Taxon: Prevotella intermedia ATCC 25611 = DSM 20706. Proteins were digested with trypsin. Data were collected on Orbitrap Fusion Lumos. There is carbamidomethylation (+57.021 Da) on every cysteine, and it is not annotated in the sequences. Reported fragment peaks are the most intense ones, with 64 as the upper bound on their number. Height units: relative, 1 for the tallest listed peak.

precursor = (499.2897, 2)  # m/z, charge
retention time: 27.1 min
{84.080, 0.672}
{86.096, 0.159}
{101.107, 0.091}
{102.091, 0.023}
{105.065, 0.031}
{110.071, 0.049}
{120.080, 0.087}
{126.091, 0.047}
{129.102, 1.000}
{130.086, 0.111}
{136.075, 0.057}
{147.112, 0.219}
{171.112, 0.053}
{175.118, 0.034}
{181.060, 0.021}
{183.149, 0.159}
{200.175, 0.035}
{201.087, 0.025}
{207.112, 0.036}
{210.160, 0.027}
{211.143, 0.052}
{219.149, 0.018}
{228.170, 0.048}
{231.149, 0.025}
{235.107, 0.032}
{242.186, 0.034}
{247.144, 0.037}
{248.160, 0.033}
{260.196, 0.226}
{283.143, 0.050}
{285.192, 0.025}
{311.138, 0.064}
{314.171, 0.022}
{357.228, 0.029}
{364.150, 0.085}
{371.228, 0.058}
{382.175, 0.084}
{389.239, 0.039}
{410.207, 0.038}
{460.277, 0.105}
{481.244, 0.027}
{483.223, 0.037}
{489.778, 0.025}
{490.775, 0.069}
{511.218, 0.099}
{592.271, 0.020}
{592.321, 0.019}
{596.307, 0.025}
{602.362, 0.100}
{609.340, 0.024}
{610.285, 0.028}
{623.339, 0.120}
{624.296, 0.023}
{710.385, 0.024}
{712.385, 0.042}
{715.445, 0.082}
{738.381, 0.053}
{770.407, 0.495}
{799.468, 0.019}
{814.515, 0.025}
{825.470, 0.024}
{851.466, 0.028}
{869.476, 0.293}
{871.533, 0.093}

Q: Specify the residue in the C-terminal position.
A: K, lysine.

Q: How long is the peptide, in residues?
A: The peptide is 8 residues long.

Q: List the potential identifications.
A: KVFYAELK [confident]

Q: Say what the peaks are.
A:
imm(K-NH3)	84.080
imm(L/I)	86.096
a1	101.107
imm(F)	120.080
y1-H2O	129.102
y1-NH3	130.086
imm(Y)	136.075
y1	147.112
a2	200.175
AE internal	201.087
YA-CO internal	207.112
b2-H2O	210.160
b2-NH3	211.143
VF-CO internal	219.149
b2	228.170
YA internal	235.107
y2-H2O	242.186
VF internal	247.144
y2	260.196
FY-CO internal	283.143
FY internal	311.138
AEL internal	314.171
b3-H2O	357.228
YAE internal	364.150
y3-H2O	371.228
FYA internal	382.175
y3	389.239
VFY internal	410.207
y4	460.277
VFYA internal	481.244
p-NH3 2+	490.775
FYAE internal	511.218
b5	609.340
y5	623.339
a6	710.385
b6	738.381
y6	770.407
b7	851.466
y7	869.476

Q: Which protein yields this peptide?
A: Transglutaminase (CTI18_08660, A0A2G8ID53), residues 107 to 114; it is shared, with other genes numbering 13.